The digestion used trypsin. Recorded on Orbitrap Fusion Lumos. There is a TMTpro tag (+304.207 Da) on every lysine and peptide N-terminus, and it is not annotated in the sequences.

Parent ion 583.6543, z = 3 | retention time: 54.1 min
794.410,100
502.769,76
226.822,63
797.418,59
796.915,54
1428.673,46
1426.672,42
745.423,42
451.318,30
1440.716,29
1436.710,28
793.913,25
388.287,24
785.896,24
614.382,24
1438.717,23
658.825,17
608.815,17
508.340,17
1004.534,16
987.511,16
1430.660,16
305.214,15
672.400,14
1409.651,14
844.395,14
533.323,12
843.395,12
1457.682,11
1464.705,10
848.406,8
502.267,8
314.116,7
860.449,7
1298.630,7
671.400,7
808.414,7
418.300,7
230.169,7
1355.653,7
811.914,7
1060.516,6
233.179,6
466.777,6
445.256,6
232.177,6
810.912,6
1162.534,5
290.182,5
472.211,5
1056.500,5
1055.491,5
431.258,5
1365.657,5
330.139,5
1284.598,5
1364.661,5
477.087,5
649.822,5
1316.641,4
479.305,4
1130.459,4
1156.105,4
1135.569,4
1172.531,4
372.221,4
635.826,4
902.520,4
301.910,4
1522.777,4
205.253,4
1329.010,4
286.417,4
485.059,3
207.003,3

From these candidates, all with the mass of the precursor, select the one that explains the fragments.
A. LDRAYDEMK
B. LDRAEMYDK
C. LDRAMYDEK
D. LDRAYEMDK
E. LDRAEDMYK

E, that is, LDRAEDMYK.

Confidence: secure, 99%
Fragment assignments: y1 = 451.318 | y2 = 614.382 | y3 = 745.423 | y4 = 860.449 | y6 = 1060.516 | y7(2+) = 608.815 | b1 = 418.300 | b2 = 533.323 | b5(2+) = 445.256 | b6 = 1004.534 | b6(2+) = 502.769 | b7 = 1135.569 | b8 = 1298.630 | b8(2+) = 649.822 | b3-NH3 = 672.400 | b4-NH3(2+) = 372.221 | b6-NH3 = 987.511 | internal-DRAE = 472.211 | cleaved tag = 305.214